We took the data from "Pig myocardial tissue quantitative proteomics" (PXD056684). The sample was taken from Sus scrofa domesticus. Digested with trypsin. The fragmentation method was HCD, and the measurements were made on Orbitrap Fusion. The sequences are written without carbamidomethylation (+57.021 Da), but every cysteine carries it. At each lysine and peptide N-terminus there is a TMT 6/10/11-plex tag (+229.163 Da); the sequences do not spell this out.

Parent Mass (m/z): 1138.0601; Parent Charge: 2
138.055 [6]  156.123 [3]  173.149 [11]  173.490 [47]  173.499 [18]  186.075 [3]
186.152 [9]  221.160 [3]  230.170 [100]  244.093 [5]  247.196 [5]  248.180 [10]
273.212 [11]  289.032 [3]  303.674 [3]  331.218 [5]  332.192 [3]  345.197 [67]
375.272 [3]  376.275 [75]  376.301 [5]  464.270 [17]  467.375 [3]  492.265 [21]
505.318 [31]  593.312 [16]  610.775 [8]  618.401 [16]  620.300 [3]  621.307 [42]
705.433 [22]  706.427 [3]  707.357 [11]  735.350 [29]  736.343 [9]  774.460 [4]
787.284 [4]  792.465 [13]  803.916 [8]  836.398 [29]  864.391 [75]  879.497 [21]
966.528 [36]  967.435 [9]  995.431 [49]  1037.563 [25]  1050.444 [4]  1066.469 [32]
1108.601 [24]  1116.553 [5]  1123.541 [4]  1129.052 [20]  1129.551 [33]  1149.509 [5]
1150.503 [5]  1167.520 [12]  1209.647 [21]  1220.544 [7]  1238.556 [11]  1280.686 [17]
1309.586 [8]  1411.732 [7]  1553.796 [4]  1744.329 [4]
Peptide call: DFENEMATAASSSSLEK [secure]
Mods: only the fixed ones
Formula: C90[13C]8H157N21[15N]2O36S
Theoretical neutral mass: 2274.1091 Da
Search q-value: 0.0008
Precursor neutral mass: 2274.106 Da
Annotation:
138.055 [6] [none]  156.123 [3] [none]  173.149 [11] [none]  173.490 [47] [none]  173.499 [18] [none]  186.075 [3] [none]
186.152 [9] [none]  221.160 [3] [none]  230.170 [100] [cleaved tag]  244.093 [5] [EN internal]  247.196 [5] [none]  248.180 [10] [none]
273.212 [11] [none]  289.032 [3] [none]  303.674 [3] [none]  331.218 [5] [none]  332.192 [3] [none]  345.197 [67] [b1]
375.272 [3] [none]  376.275 [75] [y1]  376.301 [5] [none]  464.270 [17] [a2]  467.375 [3] [none]  492.265 [21] [b2]
505.318 [31] [y2]  593.312 [16] [a3]  610.775 [8] [none]  618.401 [16] [y3]  620.300 [3] [none]  621.307 [42] [b3]
705.433 [22] [y4]  706.427 [3] [none]  707.357 [11] [a4]  735.350 [29] [b4]  736.343 [9] [none]  774.460 [4] [y5-H2O]
787.284 [4] [none]  792.465 [13] [y5]  803.916 [8] [none]  836.398 [29] [a5]  864.391 [75] [b5]  879.497 [21] [y6]
966.528 [36] [y7]  967.435 [9] [a6]  995.431 [49] [b6]  1037.563 [25] [y8]  1050.444 [4] [none]  1066.469 [32] [b7]
1108.601 [24] [y9]  1116.553 [5] [none]  1123.541 [4] [none]  1129.052 [20] [prec-H2O^2]  1129.551 [33] [prec-NH3^2]  1149.509 [5] [b8-H2O]
1150.503 [5] [b8-H2O iso1]  1167.520 [12] [b8]  1209.647 [21] [y10]  1220.544 [7] [b9-H2O]  1238.556 [11] [b9]  1280.686 [17] [y11]
1309.586 [8] [b10]  1411.732 [7] [y12]  1553.796 [4] [none]  1744.329 [4] [none]